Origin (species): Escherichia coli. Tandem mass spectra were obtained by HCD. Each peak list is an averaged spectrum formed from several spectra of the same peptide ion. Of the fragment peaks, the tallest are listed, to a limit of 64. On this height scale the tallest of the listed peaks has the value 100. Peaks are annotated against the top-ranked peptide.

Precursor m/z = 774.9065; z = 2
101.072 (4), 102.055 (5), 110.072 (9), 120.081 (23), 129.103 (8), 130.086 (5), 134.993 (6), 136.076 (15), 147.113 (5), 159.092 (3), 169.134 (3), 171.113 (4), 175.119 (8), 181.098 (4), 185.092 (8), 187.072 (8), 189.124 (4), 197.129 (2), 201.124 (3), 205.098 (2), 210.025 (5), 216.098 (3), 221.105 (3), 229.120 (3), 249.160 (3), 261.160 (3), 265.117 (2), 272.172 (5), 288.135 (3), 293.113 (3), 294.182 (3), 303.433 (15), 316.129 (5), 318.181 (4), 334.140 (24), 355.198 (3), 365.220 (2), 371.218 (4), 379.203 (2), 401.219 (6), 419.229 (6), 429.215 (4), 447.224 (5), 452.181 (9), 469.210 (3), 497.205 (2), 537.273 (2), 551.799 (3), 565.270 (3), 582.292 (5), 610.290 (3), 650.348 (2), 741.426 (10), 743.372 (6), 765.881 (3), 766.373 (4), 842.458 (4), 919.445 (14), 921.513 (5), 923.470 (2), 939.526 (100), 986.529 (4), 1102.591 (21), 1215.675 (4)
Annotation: 175.119: y1+ +R, 272.172: y2+ +P, 741.426: y7+, 371.218: y7++, 939.526: y9+ +PT, 1102.591: y10+ +Y, 551.799: y10++, 1215.675: y11+ +L, 187.072: b2+ +EG, 334.140: b3+ +F, 447.224: b4+ +L, 610.290: b5+ +Y, 921.513: y9-H2O+, 316.129: b3-H2O+, 429.215: b4-H2O+, 102.055: a1+, 419.229: a4+, 582.292: a5+, 201.124: internal-SI, 205.098: internal-GF, 261.160: internal-FL, 318.181: internal-GFL, 120.081: immonium F, 136.076: immonium Y
Peptide call: EGFLYPTPATSIPR
Match confidence: 99%
Alternative assignments: -
PTMs: none
Chemical formula: C72H109N17O21
Order not fixed by the main ion series: E1-G2, P6-T7, P8-I12